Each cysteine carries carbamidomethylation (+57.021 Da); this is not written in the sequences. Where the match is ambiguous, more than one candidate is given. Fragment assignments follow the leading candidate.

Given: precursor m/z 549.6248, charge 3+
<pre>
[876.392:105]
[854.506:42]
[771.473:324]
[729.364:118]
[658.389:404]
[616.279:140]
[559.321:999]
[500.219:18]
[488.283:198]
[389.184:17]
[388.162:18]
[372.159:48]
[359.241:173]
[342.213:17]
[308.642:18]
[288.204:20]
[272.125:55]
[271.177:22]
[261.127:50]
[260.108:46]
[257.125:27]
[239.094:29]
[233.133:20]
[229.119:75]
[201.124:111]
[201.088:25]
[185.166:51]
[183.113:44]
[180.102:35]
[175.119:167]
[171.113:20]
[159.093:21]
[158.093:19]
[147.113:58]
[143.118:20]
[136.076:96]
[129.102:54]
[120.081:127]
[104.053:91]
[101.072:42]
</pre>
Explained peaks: {"559.32": "y5", "658.39": "y6", "771.47": "y7", "488.28": "y4", "359.24": "y3", "175.12": "y1", "616.28": "b5", "729.36": "b6", "201.12": "a2", "876.39": "b7", "104.05": "immonium M", "229.12": "b2", "272.13": "int(AEA)", "261.13": "int(LM[Oxidation])", "260.11": "int(MQ)", "101.07": "immonium Q", "854.51": "y8-64", "257.13": "int(QQ)", "201.09": "int(AE)", "271.18": "y2-17", "233.13": "int(LM[Oxidation]-28)", "288.20": "y2", "143.12": "int(VA-28)", "171.11": "int(VA)", "158.09": "y1-17", "342.21": "y3-17", "389.18": "int(QLM[Oxidation])"}
Possible peptides:
1. LDMQQLM[Oxidation]LVAEALR (confidence 99%)
Modified residues: oxidation on M7; Calculated mass: 1645.8531 Da; Share of listed intensity explained: 84%; Cleavages seen: 10 of 13; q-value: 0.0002; Protein match: Glycerol-3-phosphate dehydrogenase (Tb11.02.5280, Q384S7); Protein positions: 126-139; Measured neutral mass: 1645.853 Da

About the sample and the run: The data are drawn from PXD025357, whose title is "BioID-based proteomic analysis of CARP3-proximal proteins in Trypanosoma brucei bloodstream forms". Sample organism: Trypanosoma brucei. BioID streptavidin enrichment; short SDS-PAGE single band, reduction, alkylation, in-gel trypsin digest; nanoLC C18 108 min gradient on Q Exactive, positive mode, top-12 data-dependent HCD. Experimental condition: material: cells; time: bloodstream form. Peptides were generated by digestion with trypsin. The instrument was Q Exactive. Fragment m/z values are singly charged equivalents where a charge could be assigned, and as recorded otherwise.